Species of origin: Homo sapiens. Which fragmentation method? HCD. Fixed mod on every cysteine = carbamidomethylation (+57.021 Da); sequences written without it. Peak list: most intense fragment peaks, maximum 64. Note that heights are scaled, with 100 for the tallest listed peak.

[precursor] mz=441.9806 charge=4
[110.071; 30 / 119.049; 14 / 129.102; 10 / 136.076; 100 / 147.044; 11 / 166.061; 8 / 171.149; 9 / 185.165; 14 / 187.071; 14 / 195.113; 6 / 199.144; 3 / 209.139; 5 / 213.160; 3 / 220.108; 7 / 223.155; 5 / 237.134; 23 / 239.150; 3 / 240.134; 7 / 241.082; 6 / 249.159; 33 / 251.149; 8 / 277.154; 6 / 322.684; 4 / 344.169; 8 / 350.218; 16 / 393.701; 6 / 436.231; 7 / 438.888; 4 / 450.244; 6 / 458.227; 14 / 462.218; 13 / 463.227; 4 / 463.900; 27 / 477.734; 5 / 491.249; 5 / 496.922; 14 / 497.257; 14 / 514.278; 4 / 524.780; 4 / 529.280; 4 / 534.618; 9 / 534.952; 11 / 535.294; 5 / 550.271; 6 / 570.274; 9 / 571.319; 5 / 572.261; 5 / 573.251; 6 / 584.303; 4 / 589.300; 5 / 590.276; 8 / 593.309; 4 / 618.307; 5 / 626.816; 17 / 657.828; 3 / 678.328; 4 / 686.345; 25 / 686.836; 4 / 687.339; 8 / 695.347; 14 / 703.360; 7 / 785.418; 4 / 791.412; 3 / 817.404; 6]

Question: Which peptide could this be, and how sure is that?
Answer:
* YIVHLGQHNLQKEEG | 99%

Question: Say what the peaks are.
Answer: 462.218 y4+; 590.276 y5+; 703.360 y6+; 817.404 y7+; 477.734 y8++; 570.274 y10++; 626.816 y11++; 695.347 y12++; 463.900 y12+++; 496.922 y13+++; 534.618 y14+++; 277.154 b2+; 187.071 y2-H2O+; 572.261 y5-H2O+; 573.251 y5-NH3+; 618.307 y11-NH3++; 686.836 y12-NH3++; 249.159 a2+; 185.165 int IV-CO; 209.139 int VH-CO; 213.160 int IV; 223.155 int HL-CO; 237.134 int VH; 251.149 int HL; 350.218 int IVH; 436.231 int HLGQ; 110.071 H immonium; 136.076 Y immonium; 497.257 y13+++ M+1; 534.952 y14+++ M+1

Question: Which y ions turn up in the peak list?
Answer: y4, y5, y6, y7, y8, y10, y11, y12, y13 and y14.